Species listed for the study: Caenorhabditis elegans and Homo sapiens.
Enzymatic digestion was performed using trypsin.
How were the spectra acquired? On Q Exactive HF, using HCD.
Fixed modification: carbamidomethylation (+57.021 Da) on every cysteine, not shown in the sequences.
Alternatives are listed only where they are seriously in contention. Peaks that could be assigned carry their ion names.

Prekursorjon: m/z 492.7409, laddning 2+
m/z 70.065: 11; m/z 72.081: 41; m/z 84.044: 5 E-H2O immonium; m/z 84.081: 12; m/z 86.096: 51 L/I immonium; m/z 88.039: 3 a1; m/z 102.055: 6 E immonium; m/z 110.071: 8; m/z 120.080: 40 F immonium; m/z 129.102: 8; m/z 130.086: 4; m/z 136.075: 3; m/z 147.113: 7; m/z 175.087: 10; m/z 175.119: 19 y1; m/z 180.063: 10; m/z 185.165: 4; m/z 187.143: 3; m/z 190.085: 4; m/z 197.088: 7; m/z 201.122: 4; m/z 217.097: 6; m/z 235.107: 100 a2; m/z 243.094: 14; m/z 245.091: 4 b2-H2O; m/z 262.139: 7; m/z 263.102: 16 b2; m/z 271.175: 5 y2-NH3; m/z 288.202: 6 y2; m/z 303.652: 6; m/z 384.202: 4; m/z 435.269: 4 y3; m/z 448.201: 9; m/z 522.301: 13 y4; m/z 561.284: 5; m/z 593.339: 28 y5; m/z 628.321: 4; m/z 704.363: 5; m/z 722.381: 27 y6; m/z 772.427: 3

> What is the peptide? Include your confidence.
DFEASFIR, very strong

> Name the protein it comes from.
RNA 3'-terminal phosphate cyclase-like protein (RCL1, Q9Y2P8, Homo sapiens), residues 46 to 53.

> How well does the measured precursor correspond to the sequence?
m/z calculated: 492.7429. Resulting error: -4.1 ppm.

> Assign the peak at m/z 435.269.
The ion at m/z 435.269 is y3, corresponding to the last 3 residues (FIR), charge 1+.

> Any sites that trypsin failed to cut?
No, none.